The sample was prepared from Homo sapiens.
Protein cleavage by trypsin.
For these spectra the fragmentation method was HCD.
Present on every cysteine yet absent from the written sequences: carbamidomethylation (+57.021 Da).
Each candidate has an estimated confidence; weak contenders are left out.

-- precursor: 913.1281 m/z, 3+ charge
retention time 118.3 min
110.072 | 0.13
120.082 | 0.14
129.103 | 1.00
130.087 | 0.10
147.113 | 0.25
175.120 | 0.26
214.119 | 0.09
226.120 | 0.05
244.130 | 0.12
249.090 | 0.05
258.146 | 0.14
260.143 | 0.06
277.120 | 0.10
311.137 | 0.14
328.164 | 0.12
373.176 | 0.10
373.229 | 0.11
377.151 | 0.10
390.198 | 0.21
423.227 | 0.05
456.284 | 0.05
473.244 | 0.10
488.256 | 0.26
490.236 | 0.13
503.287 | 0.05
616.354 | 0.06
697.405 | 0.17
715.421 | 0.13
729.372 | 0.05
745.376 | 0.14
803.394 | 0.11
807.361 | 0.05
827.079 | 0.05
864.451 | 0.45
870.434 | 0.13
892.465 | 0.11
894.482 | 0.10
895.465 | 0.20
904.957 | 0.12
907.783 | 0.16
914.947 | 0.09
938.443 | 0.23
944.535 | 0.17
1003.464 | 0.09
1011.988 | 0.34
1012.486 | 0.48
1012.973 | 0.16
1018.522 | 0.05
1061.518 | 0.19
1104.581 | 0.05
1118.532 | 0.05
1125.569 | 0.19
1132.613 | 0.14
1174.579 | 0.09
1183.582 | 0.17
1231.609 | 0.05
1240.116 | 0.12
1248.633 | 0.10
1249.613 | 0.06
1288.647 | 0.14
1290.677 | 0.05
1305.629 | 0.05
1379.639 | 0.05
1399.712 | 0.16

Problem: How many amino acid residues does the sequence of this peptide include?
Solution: 23 amino acid residues.

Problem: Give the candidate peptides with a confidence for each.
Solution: KMIDKVFGVDDNQDYNRPVINEK (99%)

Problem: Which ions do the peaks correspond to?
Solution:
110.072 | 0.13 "?"
120.082 | 0.14 "immonium F"
129.103 | 1.00 "y1-H2O"
130.087 | 0.10 "y1-NH3"
147.113 | 0.25 "y1"
175.120 | 0.26 "?"
214.119 | 0.09 "?"
226.120 | 0.05 "?"
244.130 | 0.12 "?"
249.090 | 0.05 "?"
258.146 | 0.14 "y2-H2O"
260.143 | 0.06 "b2"
277.120 | 0.10 "?"
311.137 | 0.14 "?"
328.164 | 0.12 "?"
373.176 | 0.10 "y3-NH3"
373.229 | 0.11 "b3"
377.151 | 0.10 "?"
390.198 | 0.21 "y3"
423.227 | 0.05 "b7-NH3 2+"
456.284 | 0.05 "int. IDKV"
473.244 | 0.10 "?"
488.256 | 0.26 "b4"
490.236 | 0.13 "?"
503.287 | 0.05 "y4"
616.354 | 0.06 "b5"
697.405 | 0.17 "b6-H2O"
715.421 | 0.13 "b6"
729.372 | 0.05 "?"
745.376 | 0.14 "y12 2+"
803.394 | 0.11 "b14 2+"
807.361 | 0.05 "?"
827.079 | 0.05 "?"
864.451 | 0.45 "?"
870.434 | 0.13 "y22 3+"
892.465 | 0.11 "?"
894.482 | 0.10 "?"
895.465 | 0.20 "?"
904.957 | 0.12 "?"
907.783 | 0.16 "?"
914.947 | 0.09 "?"
938.443 | 0.23 "y16 2+"
944.535 | 0.17 "?"
1003.464 | 0.09 "y17-NH3 2+"
1011.988 | 0.34 "y17 2+"
1012.486 | 0.48 "y17 2+ 13C"
1012.973 | 0.16 "?"
1018.522 | 0.05 "?"
1061.518 | 0.19 "y18 2+"
1104.581 | 0.05 "?"
1118.532 | 0.05 "?"
1125.569 | 0.19 "y19 2+"
1132.613 | 0.14 "y9"
1174.579 | 0.09 "b20 2+"
1183.582 | 0.17 "?"
1231.609 | 0.05 "b21 2+"
1240.116 | 0.12 "?"
1248.633 | 0.10 "b11"
1249.613 | 0.06 "?"
1288.647 | 0.14 "?"
1290.677 | 0.05 "?"
1305.629 | 0.05 "?"
1379.639 | 0.05 "?"
1399.712 | 0.16 "?"